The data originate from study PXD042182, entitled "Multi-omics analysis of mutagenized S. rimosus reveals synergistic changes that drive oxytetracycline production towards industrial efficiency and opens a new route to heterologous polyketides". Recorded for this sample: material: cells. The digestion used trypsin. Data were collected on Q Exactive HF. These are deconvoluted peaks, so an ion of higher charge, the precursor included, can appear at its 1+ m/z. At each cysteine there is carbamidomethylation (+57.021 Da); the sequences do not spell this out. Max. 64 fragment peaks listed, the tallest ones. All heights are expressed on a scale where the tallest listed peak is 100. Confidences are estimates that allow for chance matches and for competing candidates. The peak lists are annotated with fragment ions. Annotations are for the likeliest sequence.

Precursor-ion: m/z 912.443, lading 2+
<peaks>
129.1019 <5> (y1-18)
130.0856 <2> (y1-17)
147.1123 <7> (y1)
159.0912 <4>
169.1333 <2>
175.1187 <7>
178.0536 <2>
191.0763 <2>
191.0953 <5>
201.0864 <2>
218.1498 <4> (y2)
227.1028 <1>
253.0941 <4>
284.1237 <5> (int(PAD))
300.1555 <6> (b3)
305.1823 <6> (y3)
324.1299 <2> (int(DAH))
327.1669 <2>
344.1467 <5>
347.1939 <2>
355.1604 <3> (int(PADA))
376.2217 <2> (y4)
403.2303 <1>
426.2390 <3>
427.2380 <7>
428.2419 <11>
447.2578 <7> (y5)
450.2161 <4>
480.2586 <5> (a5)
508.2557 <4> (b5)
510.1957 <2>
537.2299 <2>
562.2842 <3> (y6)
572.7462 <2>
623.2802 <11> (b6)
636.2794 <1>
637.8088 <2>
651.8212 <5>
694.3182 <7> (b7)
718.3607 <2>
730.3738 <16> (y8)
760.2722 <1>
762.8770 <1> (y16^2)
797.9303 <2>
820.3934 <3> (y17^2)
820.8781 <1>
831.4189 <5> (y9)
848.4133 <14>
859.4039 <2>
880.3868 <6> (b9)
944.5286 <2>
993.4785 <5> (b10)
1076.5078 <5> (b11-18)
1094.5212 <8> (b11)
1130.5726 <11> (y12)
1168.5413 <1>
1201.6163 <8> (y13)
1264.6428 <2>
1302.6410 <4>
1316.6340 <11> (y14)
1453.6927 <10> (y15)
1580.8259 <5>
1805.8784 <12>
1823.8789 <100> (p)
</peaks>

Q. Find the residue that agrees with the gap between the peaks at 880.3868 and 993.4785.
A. The two peaks differ by 113.0917; this matches leucine or isoleucine (L/I), residue mass 113.0841.

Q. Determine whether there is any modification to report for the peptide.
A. No, none.

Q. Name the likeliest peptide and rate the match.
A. ALDAHDAGELTPADAASAK
Certainty: 99%
Could also be: none in contention

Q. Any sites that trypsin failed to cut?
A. No site was missed.

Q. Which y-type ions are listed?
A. y1, y2, y3, y4, y5, y6, y8, y9, y12, y13, y14, y15, y16 and y17.

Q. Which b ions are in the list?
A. b3, b5, b6, b7, b9, b10 and b11.

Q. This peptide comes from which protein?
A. Acyl-CoA dehydrogenase (mmgC12, A0ABY3Z5T8), residues 325 to 343.